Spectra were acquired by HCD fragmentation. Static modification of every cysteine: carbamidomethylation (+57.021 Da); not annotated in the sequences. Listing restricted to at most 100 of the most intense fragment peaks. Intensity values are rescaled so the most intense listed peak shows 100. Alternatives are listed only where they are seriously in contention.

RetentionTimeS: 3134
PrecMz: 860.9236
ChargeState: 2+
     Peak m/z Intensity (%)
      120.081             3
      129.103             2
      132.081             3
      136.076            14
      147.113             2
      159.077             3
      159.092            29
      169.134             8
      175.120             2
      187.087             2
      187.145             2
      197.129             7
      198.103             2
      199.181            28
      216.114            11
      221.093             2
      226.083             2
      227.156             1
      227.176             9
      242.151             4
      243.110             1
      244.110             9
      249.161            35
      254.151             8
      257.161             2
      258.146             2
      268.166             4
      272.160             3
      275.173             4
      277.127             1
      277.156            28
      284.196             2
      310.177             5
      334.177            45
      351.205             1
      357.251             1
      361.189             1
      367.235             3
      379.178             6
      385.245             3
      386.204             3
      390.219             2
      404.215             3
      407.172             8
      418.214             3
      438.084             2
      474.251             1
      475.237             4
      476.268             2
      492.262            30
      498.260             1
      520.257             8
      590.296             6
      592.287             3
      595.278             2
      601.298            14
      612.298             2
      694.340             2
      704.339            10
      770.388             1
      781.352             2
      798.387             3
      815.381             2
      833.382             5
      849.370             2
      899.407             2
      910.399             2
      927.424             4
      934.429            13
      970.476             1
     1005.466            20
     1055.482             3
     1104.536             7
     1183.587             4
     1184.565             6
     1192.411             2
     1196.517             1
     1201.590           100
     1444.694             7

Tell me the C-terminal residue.
Lysine [K].

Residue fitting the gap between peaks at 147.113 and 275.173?
That is a gap of 128.060, so it matches glutamine (Q) (residue mass 128.059).

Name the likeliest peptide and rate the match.
IYGWPVATENWEQK, probability 0.99

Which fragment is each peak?
mz,ion
147.113,y1
275.173,y2
404.215,y3
590.296,y4
704.339,y5
833.382,y6
934.429,y7
1005.466,y8
1104.536,y9
1201.590,y10
601.298,y10^2
694.340,y11^2
1444.694,y12
277.156,b2
334.177,b3
520.257,b4
129.103,y1-H2O
257.161,y2-H2O
258.146,y2-NH3
386.204,y3-H2O
1183.587,y10-H2O
1184.565,y10-NH3
592.287,y10-H2O^2
249.161,a2
492.262,a4
169.134,internal-PV-CO
197.129,internal-PV
216.114,internal-GW-CO
221.093,internal-YG
244.110,internal-GW
254.151,internal-VAT-H2O
268.166,internal-PVA
272.160,internal-VAT
407.172,internal-YGW
498.260,internal-PVATE
612.298,internal-PVATEN
136.076,imm. Y
159.092,imm. W

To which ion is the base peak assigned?
The peak at m/z 1201.590 is the ion y10, which here means the last 10 residues (PVATENWEQK), charge 1+.

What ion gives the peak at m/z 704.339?
m/z: 704.339 | Ion: y5 | Description: the last 5 residues (NWEQK), charge 1+

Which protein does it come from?
Neprilysin (MME, P08473), residues 164 to 177.

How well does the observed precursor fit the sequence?
The mass error is +4.1 ppm, as the calculated m/z is 860.9201.